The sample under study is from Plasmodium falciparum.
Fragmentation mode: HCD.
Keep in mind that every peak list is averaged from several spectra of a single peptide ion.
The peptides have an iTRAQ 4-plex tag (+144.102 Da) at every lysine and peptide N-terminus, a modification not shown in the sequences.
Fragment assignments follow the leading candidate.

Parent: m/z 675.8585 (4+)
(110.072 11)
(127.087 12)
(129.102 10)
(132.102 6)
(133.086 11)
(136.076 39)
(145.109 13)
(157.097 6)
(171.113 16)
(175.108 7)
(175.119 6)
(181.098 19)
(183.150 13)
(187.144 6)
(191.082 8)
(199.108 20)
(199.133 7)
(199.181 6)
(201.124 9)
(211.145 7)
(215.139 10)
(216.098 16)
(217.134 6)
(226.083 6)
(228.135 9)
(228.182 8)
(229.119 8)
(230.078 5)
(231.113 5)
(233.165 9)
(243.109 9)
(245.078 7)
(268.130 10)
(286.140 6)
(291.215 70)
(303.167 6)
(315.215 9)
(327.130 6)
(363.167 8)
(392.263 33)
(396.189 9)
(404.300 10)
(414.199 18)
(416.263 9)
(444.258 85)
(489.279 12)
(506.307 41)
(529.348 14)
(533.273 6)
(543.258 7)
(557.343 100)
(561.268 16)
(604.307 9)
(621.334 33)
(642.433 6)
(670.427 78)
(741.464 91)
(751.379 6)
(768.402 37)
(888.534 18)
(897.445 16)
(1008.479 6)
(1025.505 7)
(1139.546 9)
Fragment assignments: cleaved tag = 145.11; internal PT-CO = 171.11; internal PT-H2O = 181.10; internal PT = 199.11; internal SQ = 216.10; internal LN = 228.14; internal DN = 230.08; internal NQ = 243.11; internal PTS-H2O = 268.13; internal PTS = 286.14; y1+ = 291.22; b2+ = 315.22; internal SQF = 363.17; y2+ = 392.26; internal PTSQ = 414.20; a3+ = 416.26; b3+ = 444.26; y3-NH3+ = 489.28; y3+ = 506.31; a4+ = 529.35; b4+ = 557.34; y8-H2O++ = 561.27; y4-NH3+ = 604.31; y4+ = 621.33; a5+ = 642.43; b5+ = 670.43; b6+ = 741.46; y5-NH3+ = 751.38; y5+ = 768.40; b7+ = 888.53; y6+ = 897.45; y7-NH3+ = 1008.48; y7+ = 1025.51; y8+ = 1139.55
Top candidate: GLEILAFPTSQFLNQEFDNTK (prob. 0.99)
Modifications: only the fixed ones; Chemical formula: C118[13C]6H190N28[15N]2O37; Bond coverage: 14 of 20; Order not shown by the fragments: G1-L2, P8-L13